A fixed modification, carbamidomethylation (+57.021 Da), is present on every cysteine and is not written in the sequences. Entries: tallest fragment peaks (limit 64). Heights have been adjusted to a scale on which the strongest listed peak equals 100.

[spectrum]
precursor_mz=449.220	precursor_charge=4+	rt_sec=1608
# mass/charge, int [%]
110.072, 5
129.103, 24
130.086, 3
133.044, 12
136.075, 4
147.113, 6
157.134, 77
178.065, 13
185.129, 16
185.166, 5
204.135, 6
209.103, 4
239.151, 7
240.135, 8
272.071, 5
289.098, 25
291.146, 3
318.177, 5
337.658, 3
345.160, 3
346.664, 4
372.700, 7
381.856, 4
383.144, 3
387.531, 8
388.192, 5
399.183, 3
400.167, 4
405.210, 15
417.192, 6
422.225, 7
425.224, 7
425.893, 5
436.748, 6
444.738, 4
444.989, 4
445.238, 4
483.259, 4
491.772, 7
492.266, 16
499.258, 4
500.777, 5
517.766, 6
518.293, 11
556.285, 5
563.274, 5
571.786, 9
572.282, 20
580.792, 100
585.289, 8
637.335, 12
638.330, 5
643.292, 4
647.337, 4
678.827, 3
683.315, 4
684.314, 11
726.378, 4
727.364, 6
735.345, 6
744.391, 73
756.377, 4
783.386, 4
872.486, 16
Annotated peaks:
| m/z | ion |
|---|---|
| 556.285 | y9++ |
| 735.345 | y12++ |
| 110.072 | immonium H |
Potential peptides:
* LNPNDEDIHTANERR	low, 60%
* something else	low, 40%
Measured neutral mass: 1792.851 Da
Likely also present: ALCQKPEISNGK, charge 3, m/z 448.90; its peaks: y1 147.113, b2 185.129, y2 204.135, y3 318.177, b3 345.160, y4 405.210, y5 518.293, y6 647.337, y7 744.391, y8 872.486

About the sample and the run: Cleavage enzyme: trypsin. Fragment spectra were generated by HCD and measured on Orbitrap Fusion Lumos.